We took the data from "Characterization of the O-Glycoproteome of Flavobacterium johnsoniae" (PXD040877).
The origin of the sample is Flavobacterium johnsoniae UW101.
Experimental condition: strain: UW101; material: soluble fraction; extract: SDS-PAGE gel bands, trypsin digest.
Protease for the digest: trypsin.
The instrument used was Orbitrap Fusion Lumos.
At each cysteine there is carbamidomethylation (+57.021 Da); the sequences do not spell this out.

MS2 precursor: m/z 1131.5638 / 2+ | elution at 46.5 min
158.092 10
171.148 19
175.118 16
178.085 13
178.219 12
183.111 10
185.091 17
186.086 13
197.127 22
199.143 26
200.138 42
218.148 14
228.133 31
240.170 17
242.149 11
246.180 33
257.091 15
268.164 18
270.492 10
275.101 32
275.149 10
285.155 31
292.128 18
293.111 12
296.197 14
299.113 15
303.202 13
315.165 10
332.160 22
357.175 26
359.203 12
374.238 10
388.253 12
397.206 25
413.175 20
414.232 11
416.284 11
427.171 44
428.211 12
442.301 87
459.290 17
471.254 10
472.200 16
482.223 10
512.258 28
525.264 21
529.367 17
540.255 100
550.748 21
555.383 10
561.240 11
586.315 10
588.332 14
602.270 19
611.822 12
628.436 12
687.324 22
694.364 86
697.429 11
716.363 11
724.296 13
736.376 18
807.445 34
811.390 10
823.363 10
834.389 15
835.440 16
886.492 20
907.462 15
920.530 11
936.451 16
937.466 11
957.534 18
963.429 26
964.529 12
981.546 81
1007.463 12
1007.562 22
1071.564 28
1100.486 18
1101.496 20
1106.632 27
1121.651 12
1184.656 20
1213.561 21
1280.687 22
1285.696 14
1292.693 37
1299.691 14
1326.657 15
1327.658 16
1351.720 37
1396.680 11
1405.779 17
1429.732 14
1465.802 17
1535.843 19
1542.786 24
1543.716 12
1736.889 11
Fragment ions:
  374.238 y3 +NIK
  1299.691 y11
  185.091 b2 +(+26.02)-TG
  332.160 b3 +F
  540.255 b5 +AH
  687.324 b6 +F
  834.389 b7 +F
  963.429 b8 +E
  1100.486 b9 +H
  550.748 b9++
  1213.561 b10 +L
  1326.657 b11 +L
  586.315 y5-NH3
  512.258 a5
  1101.496 b9 M+1
  1327.658 b11 M+1
Likeliest peptide: (+26.02)-TGFAHFFEHLLFEGTQNIK (85%); else other (15%)
Mods: an acetaldehyde adduct on the N-terminus
Explained intensity: 18%
Organism: Flavobacterium johnsoniae
Residues the ladder does not order: T1-G2, A4-H5, F12-Q16, N17-K19